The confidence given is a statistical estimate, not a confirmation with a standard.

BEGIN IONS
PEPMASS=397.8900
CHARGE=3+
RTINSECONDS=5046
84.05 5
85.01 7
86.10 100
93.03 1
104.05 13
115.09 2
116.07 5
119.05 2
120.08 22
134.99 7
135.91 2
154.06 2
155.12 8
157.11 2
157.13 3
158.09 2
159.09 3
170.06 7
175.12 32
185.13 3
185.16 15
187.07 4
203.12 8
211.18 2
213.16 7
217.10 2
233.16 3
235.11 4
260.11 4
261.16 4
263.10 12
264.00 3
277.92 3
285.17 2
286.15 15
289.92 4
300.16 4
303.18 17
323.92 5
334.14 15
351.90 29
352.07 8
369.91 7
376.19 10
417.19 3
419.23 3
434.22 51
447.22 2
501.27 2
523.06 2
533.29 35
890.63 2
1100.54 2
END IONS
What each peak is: [(84.05, "immonium Q-NH3"), (86.10, "immonium L/I"), (104.05, "immonium M"), (120.08, "immonium F"), (157.11, "y1-H2O+"), (157.13, "AI-CO internal"), (158.09, "y1-NH3+"), (175.12, "y1+"), (185.13, "AI internal"), (185.16, "a2+"), (187.07, "DA internal"), (213.16, "b2+"), (233.16, "LF-CO internal"), (235.11, "FD-CO internal"), (260.11, "MQ internal"), (261.16, "LF internal"), (263.10, "FD internal"), (285.17, "y2-H2O+"), (286.15, "y2-NH3+"), (300.16, "DAI internal"), (303.18, "y2+"), (334.14, "FDA internal"), (376.19, "LFD internal"), (417.19, "y3-NH3+"), (434.22, "y3+"), (447.22, "LFDA internal"), (533.29, "y4+")]
Sequence: VLFDAIVMQR, 99%
Modified residues: none; Chemical formula: C54H90N14O14S; Error: +0.0 ppm; Matched intensity: 75%; Cleavages seen: 5 of 9; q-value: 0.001; Source protein: Large ribosomal subunit protein uL4 (rplD, A0A0B6AFX0); Location: 32-41; Taxon: Priestia megaterium

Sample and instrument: The specimen is from Priestia megaterium NBRC 15308 = ATCC 14581. Experimental condition: strain: NBRC 15308 (ATCC 14581). For digestion, trypsin was used. The mass spectrometer used for acquisition was Q Exactive.